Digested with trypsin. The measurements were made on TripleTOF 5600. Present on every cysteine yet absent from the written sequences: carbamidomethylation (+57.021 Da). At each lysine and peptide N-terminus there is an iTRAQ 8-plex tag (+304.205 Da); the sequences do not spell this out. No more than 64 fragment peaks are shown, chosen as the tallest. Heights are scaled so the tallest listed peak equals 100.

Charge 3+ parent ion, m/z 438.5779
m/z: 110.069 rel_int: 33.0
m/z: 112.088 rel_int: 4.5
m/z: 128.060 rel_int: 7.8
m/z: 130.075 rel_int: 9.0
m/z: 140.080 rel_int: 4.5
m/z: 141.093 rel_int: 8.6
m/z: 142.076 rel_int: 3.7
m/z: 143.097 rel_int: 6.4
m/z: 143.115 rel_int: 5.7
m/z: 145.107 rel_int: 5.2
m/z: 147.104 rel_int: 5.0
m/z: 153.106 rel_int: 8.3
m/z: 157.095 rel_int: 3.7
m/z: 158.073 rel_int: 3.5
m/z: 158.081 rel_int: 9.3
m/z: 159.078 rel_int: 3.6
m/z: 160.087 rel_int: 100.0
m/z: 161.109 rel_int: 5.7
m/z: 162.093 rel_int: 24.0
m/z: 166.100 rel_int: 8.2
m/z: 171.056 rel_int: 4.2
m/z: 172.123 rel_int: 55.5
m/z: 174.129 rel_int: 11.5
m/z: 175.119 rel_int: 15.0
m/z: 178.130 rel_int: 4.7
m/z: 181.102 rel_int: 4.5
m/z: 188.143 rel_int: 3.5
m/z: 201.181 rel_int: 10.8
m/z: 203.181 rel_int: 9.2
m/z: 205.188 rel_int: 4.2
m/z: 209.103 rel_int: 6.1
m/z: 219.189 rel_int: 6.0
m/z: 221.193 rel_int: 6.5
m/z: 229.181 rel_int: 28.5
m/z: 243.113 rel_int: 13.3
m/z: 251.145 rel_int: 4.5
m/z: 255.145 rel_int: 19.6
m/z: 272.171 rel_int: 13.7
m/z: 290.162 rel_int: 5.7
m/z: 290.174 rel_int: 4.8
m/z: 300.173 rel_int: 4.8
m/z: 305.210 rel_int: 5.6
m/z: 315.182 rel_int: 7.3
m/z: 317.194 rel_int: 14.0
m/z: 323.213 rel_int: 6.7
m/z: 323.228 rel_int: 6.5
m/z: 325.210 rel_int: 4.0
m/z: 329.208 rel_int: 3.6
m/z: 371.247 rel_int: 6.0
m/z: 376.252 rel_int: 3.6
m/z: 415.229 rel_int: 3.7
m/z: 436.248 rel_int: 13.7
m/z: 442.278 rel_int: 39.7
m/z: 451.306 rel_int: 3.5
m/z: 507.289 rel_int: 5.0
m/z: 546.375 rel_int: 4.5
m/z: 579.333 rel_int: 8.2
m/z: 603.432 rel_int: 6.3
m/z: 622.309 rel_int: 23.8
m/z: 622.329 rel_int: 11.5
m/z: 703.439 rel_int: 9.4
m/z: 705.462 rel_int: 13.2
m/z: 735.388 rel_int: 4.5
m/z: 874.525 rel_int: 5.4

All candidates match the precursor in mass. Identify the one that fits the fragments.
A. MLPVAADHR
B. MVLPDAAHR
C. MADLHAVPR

C fits best. Matching the b and y ions to the spectrum gives 2 for A, 2 for B and 10 for C.

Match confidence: near certain, 99%
Labelled peaks: 442.28 = y_4, 110.07 = immonium H, 622.31 = b_3, 255.15 = y_2-NH3, 175.12 = y_1, 272.17 = y_2, 436.25 = b_1, 579.33 = y_5, 371.25 = y_3, 305.21 = whole tag, 507.29 = b_2, 290.17 = y_5 2+, 112.09 = immonium R-NH3, 735.39 = b_4